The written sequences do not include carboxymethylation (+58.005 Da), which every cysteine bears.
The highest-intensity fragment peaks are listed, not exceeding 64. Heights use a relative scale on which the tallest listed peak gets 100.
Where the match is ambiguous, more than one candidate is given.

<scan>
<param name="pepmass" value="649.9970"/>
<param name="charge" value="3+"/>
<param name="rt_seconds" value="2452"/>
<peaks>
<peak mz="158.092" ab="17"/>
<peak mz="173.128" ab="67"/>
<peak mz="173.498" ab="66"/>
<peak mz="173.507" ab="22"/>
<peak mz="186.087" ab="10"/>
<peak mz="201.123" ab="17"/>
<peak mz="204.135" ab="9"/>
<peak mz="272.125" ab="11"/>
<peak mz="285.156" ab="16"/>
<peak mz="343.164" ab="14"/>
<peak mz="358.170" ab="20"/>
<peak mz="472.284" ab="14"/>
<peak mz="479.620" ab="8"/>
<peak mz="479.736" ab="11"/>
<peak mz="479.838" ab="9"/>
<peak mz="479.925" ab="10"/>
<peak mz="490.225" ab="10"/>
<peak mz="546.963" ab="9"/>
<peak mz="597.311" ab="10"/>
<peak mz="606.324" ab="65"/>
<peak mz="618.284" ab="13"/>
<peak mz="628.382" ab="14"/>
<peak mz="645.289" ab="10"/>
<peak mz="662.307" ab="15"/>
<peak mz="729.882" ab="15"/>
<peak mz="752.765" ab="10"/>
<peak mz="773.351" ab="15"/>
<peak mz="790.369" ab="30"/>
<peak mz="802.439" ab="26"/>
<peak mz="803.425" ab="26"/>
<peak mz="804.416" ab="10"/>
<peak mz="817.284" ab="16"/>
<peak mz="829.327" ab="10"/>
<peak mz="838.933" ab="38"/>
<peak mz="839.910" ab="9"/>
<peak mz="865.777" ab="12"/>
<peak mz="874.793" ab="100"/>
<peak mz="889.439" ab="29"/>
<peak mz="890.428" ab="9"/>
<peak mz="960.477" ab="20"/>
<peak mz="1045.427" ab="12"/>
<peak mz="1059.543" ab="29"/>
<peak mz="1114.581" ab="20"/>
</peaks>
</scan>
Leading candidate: GDVAFVKDQVVQQNTDGK, probability 0.90
Mods: none
Chemical formula: C83H134N24O30
Theoretical neutral mass: 1946.9698 Da
Share of listed intensity explained: 30%
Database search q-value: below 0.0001
Interpreted peaks: [(838.933, "y15++"), (790.369, "y7"), (889.439, "y8"), (1059.543, "b10"), (803.425, "y14++"), (960.477, "b9"), (729.882, "y13++"), (773.351, "y7-NH3"), (662.307, "y6"), (343.164, "b4"), (272.125, "b3"), (645.289, "y6-NH3"), (490.225, "b5"), (204.135, "y2")]

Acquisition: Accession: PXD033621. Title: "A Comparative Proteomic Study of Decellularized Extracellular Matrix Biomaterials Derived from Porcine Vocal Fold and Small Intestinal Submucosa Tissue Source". The sample originates from Sus scrofa. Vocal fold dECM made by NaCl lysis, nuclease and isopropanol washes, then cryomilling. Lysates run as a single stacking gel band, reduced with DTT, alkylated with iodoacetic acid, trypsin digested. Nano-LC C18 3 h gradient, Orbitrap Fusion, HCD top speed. Sample conditions: material: vocal fold; treatment: native (not decellularized). Proteins were subjected to digestion with trypsin. The data come from Orbitrap Fusion.